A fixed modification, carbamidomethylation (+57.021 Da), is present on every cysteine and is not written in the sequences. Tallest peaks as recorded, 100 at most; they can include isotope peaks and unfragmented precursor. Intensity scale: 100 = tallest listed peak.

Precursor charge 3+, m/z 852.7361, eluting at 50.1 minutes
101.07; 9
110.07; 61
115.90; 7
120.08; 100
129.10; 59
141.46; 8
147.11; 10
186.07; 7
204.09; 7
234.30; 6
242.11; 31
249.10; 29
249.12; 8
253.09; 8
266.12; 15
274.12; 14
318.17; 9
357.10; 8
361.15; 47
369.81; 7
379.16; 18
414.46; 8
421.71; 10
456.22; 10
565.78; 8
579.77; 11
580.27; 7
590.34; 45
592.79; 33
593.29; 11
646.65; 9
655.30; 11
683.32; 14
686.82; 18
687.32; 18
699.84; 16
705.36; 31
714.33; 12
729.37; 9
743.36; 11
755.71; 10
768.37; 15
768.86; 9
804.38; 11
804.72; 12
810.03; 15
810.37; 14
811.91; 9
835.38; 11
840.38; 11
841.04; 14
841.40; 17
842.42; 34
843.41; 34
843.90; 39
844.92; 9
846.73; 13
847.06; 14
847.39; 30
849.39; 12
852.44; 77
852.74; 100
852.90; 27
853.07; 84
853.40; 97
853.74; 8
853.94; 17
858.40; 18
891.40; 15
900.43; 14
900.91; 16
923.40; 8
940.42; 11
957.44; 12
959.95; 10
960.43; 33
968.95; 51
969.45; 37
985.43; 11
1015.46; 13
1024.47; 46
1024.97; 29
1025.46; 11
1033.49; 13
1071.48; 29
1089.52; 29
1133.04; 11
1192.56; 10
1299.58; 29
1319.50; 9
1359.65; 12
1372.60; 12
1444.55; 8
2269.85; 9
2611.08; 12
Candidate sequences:
1. GSFSIQHTYHVDINDHDWTRK, probability 0.99
Modifications: none
Formula: C113H162N34O35
Mass error: -3.0 ppm
Cleavages seen: 16 of 20
Organism: Homo sapiens
Order not fixed by the main ion series: G1-S2, I5-Q6, W18-R20
Matched peaks: 101.07 -> immonium Q, 110.07 -> immonium H, 120.08 -> immonium F, 129.10 -> y1-H2O, 147.11 -> y1, 253.09 -> internal-DH, 266.12 -> internal-QH, 274.12 -> b3-H2O, 361.15 -> b4-H2O, 379.16 -> b4, 421.71 -> y6++, 579.77 -> b10++, 580.27 -> b10++ M+1, 590.34 -> y4, 592.79 -> y9++, 593.29 -> y9++ M+1, 686.82 -> b12++, 687.32 -> b12++ M+1, 699.84 -> y11++, 705.36 -> y5, 743.36 -> b13++, 768.37 -> y12++, 804.72 -> y19+++, 840.38 -> b8-H2O, 841.40 -> b8-NH3, 842.42 -> y6, 846.73 -> prec-H2O+++, 849.39 -> b15-NH3++, 852.74 -> prec+++, 853.07 -> prec+++ M+1, 853.40 -> prec+++ M+2, 853.74 -> prec+++ M+3, 858.40 -> b8, 900.43 -> y14++, 940.42 -> y7-NH3, 957.44 -> y7, 959.95 -> y15-H2O++, 960.43 -> y15-NH3++, 968.95 -> y15++, 969.45 -> y15++ M+1, 1024.47 -> y16-NH3++, 1024.97 -> y16-NH3++ M+1, 1025.46 -> y16-NH3++ M+2, 1071.48 -> y8, 1089.52 -> y17++, 1133.04 -> y18++, 1299.58 -> y10, 1372.60 -> b12

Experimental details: organism=Homo sapiens. The sample: material: ejaculated spermatozoa. The peptides result from digestion with trypsin. The experiment used HCD for fragmentation.